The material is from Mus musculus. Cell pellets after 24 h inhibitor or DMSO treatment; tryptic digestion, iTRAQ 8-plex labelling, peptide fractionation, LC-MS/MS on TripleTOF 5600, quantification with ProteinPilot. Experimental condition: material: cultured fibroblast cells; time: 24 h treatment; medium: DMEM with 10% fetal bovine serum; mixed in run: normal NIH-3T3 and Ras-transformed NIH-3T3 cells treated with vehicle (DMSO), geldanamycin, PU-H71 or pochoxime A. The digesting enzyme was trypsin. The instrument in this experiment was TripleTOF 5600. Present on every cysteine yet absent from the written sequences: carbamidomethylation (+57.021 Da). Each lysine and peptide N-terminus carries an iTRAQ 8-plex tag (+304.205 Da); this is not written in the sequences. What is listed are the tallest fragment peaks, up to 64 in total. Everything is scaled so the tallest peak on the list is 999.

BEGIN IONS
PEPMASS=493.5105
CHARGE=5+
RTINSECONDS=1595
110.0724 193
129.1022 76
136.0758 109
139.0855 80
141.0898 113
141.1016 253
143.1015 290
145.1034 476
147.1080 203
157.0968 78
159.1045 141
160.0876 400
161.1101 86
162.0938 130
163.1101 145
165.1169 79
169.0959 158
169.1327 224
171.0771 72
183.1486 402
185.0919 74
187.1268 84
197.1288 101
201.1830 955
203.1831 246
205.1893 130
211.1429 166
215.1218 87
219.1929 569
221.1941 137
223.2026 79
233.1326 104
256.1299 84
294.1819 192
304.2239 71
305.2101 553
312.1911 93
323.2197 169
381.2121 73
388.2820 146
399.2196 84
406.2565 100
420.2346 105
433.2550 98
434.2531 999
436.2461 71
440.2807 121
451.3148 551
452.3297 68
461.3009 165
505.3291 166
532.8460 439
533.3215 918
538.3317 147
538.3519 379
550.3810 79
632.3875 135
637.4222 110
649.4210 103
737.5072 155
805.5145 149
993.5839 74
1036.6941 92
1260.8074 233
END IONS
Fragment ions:
y1 +K: 451.3148
y2 +S: 538.3519
y3 +V: 637.4222
y5 +PA: 805.5145
y7 +TS: 993.5839
b1 +E: 434.2531
b2 +V: 533.3215
b3 +V: 632.3875
b4++ +K: 532.8460
b6 +PV: 1260.8074
a1: 406.2565
a2: 505.3291
internal-SPA: 256.1299
internal-PVP: 294.1819
internal-PIT: 312.1911
internal-PITS: 399.2196
cleaved tag: 305.2101
Proposed peptide: EVVKPVPITSPAVSK (99%)
Calculated mass: 2462.5240 Da
Intensity explained: 39%
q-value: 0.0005
Protein: PDZ and LIM domain protein 5 (Pdlim5, Q8CI51)
Neutral mass: 2462.516 Da